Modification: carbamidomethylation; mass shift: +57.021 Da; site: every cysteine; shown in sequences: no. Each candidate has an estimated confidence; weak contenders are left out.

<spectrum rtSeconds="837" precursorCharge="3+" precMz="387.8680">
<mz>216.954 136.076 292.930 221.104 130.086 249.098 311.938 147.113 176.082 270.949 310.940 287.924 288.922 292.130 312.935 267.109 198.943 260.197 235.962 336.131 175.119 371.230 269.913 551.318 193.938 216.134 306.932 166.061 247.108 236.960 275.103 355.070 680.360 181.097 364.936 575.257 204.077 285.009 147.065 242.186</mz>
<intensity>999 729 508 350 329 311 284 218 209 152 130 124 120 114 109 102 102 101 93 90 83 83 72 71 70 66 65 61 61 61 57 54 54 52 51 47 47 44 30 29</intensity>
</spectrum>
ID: EHSKEYQLK (99%)
Modifications: none
Formula: C51H80N14O17
Matched intensity: 33%
Cleavages seen: 5 of 8
Organism: Equus caballus
Precursor neutral mass: 1160.582 Da
Identified fragments: y1 at 147.113, y2 at 260.197, y4 at 551.318, y5 at 680.360, b2 at 267.109, y1-NH3 at 130.086, y2-H2O at 242.186, y3-NH3 at 371.230, b2-H2O at 249.098, b3-H2O at 336.131, imm(Y) at 136.076

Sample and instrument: The sample originates from Equus caballus. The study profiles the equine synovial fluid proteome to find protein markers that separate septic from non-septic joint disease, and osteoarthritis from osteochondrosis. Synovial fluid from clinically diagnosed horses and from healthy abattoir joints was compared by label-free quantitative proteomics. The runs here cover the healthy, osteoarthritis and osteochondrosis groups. The sample was digested using trypsin. Analysis was carried out on Q Exactive.